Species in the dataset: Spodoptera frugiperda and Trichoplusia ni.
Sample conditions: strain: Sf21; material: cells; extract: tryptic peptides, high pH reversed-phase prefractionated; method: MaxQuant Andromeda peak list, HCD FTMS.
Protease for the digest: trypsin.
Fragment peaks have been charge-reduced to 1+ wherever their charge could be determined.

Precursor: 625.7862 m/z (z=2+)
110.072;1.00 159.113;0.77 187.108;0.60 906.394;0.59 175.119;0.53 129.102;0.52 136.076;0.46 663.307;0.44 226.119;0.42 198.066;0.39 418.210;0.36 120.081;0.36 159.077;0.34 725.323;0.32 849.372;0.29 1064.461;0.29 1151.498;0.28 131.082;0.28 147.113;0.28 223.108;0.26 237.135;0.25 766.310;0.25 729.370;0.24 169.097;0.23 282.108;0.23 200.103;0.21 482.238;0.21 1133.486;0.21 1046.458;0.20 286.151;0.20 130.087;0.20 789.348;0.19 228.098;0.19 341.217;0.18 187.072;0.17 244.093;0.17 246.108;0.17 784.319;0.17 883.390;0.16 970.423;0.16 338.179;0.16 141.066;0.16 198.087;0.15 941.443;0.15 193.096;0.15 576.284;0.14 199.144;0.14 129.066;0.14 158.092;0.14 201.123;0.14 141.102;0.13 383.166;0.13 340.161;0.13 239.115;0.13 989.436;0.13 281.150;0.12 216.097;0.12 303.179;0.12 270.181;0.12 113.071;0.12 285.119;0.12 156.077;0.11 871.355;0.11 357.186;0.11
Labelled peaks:
110.072  immonium H
159.113  a2
187.108  b2
906.394  y9
136.076  immonium Y
663.307  y6
226.119  b3-H2O
418.210  y3
159.077  int. GT
849.372  y8
1064.461  y11
1151.498  y12
131.082  int. GT-CO
237.135  int. HV
169.097  b2-H2O
1133.486  y12-H2O
1046.458  y11-H2O
228.098  int. SGT-H2O
187.072  int. GE
244.093  int. GGE
246.108  int. SGT
970.423  b11
141.066  int. GT-H2O
198.087  int. GTG-H2O
576.284  y5
383.166  int. SGTH
239.115  int. TH
989.436  y10-H2O
281.150  y2
216.097  int. GTG
Leading candidate: VSGTGGESGTHVY
ID confidence: firm, 99%
Not ruled out: none found
Monoisotopic mass: 1249.5575 Da | Error: +0.3 ppm | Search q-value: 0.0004 | Measured neutral mass: 1249.558 Da | Order not fixed by the main ion series: G3-T4, G6-E7, G9-T10, V12-Y13